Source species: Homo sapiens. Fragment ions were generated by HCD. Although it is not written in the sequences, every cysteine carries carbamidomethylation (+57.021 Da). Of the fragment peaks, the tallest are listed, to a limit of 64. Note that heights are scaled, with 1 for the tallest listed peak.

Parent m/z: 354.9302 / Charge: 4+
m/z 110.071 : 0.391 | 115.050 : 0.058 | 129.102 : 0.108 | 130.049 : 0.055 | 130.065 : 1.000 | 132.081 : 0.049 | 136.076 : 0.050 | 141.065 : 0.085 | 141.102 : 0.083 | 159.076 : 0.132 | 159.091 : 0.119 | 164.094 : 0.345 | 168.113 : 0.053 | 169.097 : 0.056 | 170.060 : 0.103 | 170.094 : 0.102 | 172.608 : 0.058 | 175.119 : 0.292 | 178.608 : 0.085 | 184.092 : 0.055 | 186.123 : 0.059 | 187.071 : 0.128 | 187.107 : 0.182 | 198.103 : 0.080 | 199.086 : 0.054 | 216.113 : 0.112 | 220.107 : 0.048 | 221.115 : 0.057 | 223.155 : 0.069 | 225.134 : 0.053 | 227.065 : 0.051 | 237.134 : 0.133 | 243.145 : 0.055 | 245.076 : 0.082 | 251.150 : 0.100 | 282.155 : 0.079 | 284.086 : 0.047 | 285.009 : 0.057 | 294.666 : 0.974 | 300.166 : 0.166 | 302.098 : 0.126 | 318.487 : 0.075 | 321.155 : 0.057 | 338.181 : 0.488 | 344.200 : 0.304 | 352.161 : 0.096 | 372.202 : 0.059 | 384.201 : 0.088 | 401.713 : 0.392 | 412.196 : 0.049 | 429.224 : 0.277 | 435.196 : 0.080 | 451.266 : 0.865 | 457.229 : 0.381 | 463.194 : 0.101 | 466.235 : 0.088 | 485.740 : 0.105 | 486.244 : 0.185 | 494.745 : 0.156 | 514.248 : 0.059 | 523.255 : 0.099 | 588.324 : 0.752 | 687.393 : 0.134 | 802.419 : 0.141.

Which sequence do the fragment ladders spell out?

Given a precursor m/z of 354.9302 and a charge of 4+, the neutral mass equals 1415.692 Da.

Here is the y series, read from the C-terminus and starting from water plus a proton (19.018):
y1 175.119: +156.101 = R
y2 338.181: +163.062 = Y
y3 451.266: +113.085 = L/I
y4 588.324: +137.058 = H
y5 687.393: +99.069 = V
y6 802.419: +115.026 = D
Delta (MH+ - last y): 614.28 = an unread stretch

Take a proton (1.007) as the start and read the b series from the N-terminus:
b2 186.123: +185.116 = a gap (could be G + K, in either order)
b3 372.202: +186.079 = W
b4 429.224: +57.022 = G
b5 486.244: +57.020 = G

Across the two ladders, b 486.244 to the complement of y 802.419: 129.04 = E

These steps get as far as [gap 185.116]WGGEDVHLYR, leaving the gaps open. I and L are not distinguished.

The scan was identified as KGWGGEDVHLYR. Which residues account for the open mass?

- KG: calculated 185.116, observed 185.116
Its calculated mass is 1415.695 Da, and the precursor gives 1415.692.

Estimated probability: 99%
Fragment annotation:
110.071 → imm. H
115.050 → internal-GG
136.076 → imm. Y
159.076 → internal-GE-CO
159.091 → imm. W
168.113 → b2-H2O
169.097 → b2-NH3
175.119 → y1
186.123 → b2
187.071 → internal-GE
223.155 → internal-HL-CO
227.065 → internal-ED-H2O
237.134 → internal-VH
245.076 → internal-ED
251.150 → internal-HL
284.086 → internal-GED-H2O
294.666 → y4 2+
302.098 → internal-GED
321.155 → y2-NH3
338.181 → y2
344.200 → y5 2+
352.161 → internal-DVH
372.202 → b3
401.713 → y6 2+
412.196 → b4-NH3
429.224 → b4
451.266 → y3
457.229 → y7-H2O 2+
466.235 → y7 2+
485.740 → y8-H2O 2+
486.244 → b5
494.745 → y8 2+
514.248 → y9-H2O 2+
523.255 → y9 2+
588.324 → y4
687.393 → y5
802.419 → y6